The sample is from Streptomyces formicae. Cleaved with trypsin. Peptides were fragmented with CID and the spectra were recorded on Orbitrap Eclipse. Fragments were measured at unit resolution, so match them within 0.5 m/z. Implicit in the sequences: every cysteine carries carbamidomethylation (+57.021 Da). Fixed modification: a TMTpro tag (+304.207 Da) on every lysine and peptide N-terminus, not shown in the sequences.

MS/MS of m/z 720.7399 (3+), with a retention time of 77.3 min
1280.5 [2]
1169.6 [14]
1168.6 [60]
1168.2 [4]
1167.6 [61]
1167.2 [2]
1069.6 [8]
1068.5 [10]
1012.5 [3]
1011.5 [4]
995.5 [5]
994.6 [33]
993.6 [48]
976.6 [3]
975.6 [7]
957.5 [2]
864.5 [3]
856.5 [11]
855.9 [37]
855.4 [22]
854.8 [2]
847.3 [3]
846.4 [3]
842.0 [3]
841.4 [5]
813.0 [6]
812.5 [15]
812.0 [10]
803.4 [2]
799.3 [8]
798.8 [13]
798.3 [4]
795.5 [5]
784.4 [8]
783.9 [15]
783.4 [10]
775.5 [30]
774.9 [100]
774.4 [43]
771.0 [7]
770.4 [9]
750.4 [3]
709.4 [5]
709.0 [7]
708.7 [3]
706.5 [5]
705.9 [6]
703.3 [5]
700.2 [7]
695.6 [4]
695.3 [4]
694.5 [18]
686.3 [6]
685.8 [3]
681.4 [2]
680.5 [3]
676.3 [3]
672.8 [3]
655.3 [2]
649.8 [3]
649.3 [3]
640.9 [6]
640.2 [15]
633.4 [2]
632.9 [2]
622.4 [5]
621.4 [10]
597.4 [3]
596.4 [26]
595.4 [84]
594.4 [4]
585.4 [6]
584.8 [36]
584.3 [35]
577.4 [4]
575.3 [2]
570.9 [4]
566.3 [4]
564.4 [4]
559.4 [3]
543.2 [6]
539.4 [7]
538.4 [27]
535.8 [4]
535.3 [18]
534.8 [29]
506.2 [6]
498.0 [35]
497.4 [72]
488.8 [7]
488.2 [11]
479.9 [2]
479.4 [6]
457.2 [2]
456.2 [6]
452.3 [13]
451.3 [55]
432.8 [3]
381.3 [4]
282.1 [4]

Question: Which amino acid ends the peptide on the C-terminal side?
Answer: Lysine, symbol K.

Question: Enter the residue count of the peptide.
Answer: Its length is 15 residues.

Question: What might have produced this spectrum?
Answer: DIFTTEGVPTTVGSK [99%]

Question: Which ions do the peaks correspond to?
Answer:
mz,ion
451.3,y1 +K
538.4,y2 +S
595.4,y3 +G
694.5,y4 +V
795.5,y5 +T
993.6,y7 +PT
497.4,y7++
640.2,y10++ +EGV
680.5,b3 +DIF
1011.5,b6 +TTE
1068.5,b7 +G
534.8,b7++
1167.6,b8 +V
584.3,b8++
783.9,b12++
812.0,b13++ +G
855.9,b14++ +S
577.4,y3-H2O
975.6,y7-H2O
864.5,b5-H2O
774.4,b12-H2O++
452.3,y1 isotope
539.4,y2 isotope
596.4,y3 isotope
994.6,y7 isotope
1012.5,b6 isotope
1069.6,b7 isotope

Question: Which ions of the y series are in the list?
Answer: y1, y2, y3, y4, y5, y7 and y10.

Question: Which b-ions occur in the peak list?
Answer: b3, b6, b7, b8, b12, b13 and b14.